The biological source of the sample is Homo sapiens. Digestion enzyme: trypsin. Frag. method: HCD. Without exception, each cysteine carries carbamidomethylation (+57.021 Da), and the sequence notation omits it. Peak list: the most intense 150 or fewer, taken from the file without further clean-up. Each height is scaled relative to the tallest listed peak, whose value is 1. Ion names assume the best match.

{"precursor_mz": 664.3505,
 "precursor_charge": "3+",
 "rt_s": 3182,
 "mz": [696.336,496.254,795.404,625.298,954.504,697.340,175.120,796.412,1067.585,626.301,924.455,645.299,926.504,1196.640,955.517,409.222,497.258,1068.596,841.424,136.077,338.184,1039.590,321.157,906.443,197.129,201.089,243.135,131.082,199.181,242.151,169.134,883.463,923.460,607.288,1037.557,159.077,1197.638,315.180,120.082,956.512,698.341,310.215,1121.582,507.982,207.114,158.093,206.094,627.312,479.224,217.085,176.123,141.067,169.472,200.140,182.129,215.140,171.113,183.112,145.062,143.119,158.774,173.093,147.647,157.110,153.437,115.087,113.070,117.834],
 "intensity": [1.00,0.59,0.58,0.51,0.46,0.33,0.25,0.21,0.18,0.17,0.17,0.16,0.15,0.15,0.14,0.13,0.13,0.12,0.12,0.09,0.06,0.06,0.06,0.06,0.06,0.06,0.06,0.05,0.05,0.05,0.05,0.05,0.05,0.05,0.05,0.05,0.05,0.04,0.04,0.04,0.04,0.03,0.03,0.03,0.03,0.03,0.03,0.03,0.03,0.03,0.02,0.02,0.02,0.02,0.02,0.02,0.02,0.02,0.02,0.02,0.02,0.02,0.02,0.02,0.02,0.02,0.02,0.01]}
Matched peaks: 131.082: a2 | 136.077: Imm-Y | 141.067: b2-H2O | 143.119: internal-VA-CO | 145.062: internal-SG | 157.110: y1-H2O | 158.093: y1-NH3 | 159.077: b2 | 169.134: internal-PV-CO | 171.113: internal-VA | 173.093: internal-AE-CO | 175.120: y1 | 176.123: y1 isotope | 197.129: internal-PV | 201.089: internal-AE | 215.140: internal-LQ(+0.98)-CO | 217.085: internal-ES | 243.135: internal-LQ(+0.98) | 310.215: internal-PVL | 315.180: internal-SAR | 321.157: y2-NH3 | 338.184: y2 | 409.222: y3 | 479.224: y4-NH3 | 496.254: y4 | 497.258: y4 isotope | 607.288: y5-H2O | 625.298: y5 | 626.301: y5 isotope | 645.299: b7 | 696.336: y6 | 697.340: y6 isotope | 698.341: y6 2nd isotope | 795.404: y7 | 796.412: y7 isotope | 841.424: b9 | 906.443: y8-H2O | 924.455: y8 | 954.504: b10 | 1039.590: a11 | 1067.585: b11 | 1068.596: b11 isotope | 1196.640: b12 | 1197.638: b12 isotope
Putative peptide: ASGDSARPVLLQ(+0.98)VAESAYR
Conf.: 75%
Other contenders: ASGDSARPVLLQVAESAYR via the M+1 peak (prob. 25%)
Protein's organism: Homo sapiens